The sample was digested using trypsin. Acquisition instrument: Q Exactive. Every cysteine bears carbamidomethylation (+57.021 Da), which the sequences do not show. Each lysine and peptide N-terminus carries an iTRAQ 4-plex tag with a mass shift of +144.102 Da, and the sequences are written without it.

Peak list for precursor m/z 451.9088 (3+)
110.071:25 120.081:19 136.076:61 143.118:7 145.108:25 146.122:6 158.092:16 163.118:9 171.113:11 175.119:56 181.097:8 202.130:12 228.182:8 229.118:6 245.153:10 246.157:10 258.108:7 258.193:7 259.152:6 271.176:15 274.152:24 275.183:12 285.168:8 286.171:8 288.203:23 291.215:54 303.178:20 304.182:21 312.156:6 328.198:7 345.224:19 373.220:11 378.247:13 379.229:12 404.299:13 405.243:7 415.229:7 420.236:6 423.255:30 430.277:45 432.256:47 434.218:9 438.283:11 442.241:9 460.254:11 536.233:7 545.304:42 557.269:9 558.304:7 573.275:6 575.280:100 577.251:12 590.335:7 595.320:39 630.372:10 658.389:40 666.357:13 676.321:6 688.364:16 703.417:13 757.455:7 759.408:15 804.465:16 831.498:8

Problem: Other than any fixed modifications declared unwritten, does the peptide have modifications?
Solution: No.

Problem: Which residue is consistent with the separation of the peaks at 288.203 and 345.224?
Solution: Difference 57.021, in line with glycine (G) (residue mass 57.021).

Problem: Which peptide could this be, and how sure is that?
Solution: EVSDLAYSGIR
Reliability: firm

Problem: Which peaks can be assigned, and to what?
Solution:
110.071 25 ?
120.081 19 ?
136.076 61 imm Y
143.118 7 GI-28 internal
145.108 25 intact tag
146.122 6 ?
158.092 16 y1-17
163.118 9 ?
171.113 11 GI internal
175.119 56 y1
181.097 8 ?
202.130 12 ?
228.182 8 ?
229.118 6 DL internal
245.153 10 ?
246.157 10 a1
258.108 7 ?
258.193 7 ?
259.152 6 ?
271.176 15 y2-17
274.152 24 b1
275.183 12 ?
285.168 8 ?
286.171 8 ?
288.203 23 y2
291.215 54 ?
303.178 20 ?
304.182 21 ?
312.156 6 ?
328.198 7 y3-17
345.224 19 y3
373.220 11 b2
378.247 13 ?
379.229 12 ?
404.299 13 ?
405.243 7 ?
415.229 7 y4-17
420.236 6 ?
423.255 30 ?
430.277 45 ?
432.256 47 y4
434.218 9 ?
438.283 11 ?
442.241 9 b3-18
460.254 11 b3
536.233 7 ?
545.304 42 ?
557.269 9 b4-18
558.304 7 ?
573.275 6 ?
575.280 100 b4
577.251 12 ?
590.335 7 ?
595.320 39 y5
630.372 10 ?
658.389 40 ?
666.357 13 y6
676.321 6 ?
688.364 16 b5
703.417 13 ?
757.455 7 ?
759.408 15 b6
804.465 16 ?
831.498 8 ?

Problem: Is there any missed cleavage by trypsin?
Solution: No.

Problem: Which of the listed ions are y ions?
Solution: y1, y2, y3, y4, y5 and y6.